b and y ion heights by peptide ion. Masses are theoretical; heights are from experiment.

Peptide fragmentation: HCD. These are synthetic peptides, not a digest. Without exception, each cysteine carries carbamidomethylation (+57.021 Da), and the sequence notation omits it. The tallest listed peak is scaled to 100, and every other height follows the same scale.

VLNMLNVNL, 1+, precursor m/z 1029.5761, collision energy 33
• 213.160	18 (b2)
• 246.145	8 (y2)
• 327.203	100 (b3)
• 345.213	2 (y3)
• 458.243	34 (b4)
• 571.327	11 (b5)
• 685.370	14 (b6)
• 784.439	11 (b7)

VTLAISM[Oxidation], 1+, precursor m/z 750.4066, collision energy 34
• 166.053	31 (y1)
• 201.123	29 (b2)
• 253.085	94 (y2)
• 314.207	44 (b3)
• 366.169	23 (y3)
• 385.245	100 (b4)
• 437.206	8 (y4)
• 498.329	10 (b5)

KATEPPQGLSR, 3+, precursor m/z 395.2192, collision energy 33
• 175.119	20 (y1)
• 200.139	4 (b2)
• 262.151	15 (y2)
• 264.145	3 (b5^2+)
• 301.187	5 (b3)
• 329.188	9 (y6^2+)
• 375.235	9 (y3)
• 377.714	7 (y7^2+)
• 405.211	1 (b8^2+)
• 430.230	47 (b4)
• 432.257	100 (y4)
• 527.282	39 (b5)
• 528.278	11 (y10^2+)
• 560.315	31 (y5)
• 624.335	5 (b6)
• 657.368	22 (y6)
• 754.421	2 (y7)
• 809.415	1 (b8)

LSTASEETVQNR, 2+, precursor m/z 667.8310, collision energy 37
• 175.119	23 (y1)
• 201.123	23 (b2)
• 289.162	20 (y2)
• 302.171	6 (b3)
• 373.208	2 (b4)
• 417.220	38 (y3)
• 516.289	29 (y4)
• 617.337	67 (y5)
• 746.379	63 (y6)
• 875.422	42 (y7)
• 918.441	2 (b9)
• 962.454	100 (y8)
• 1033.491	41 (y9)
• 1134.539	20 (y10)
• 1221.571	14 (y11)

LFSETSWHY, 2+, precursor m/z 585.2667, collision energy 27
• 261.160	26 (b2)
• 319.140	18 (y2)
• 348.192	4 (b3)
• 505.219	5 (y3)
• 528.725	3 (y8^2+)
• 592.251	7 (y4)
• 693.299	17 (y5)
• 822.342	11 (y6)
• 909.374	100 (y7)
• 1056.442	18 (y8)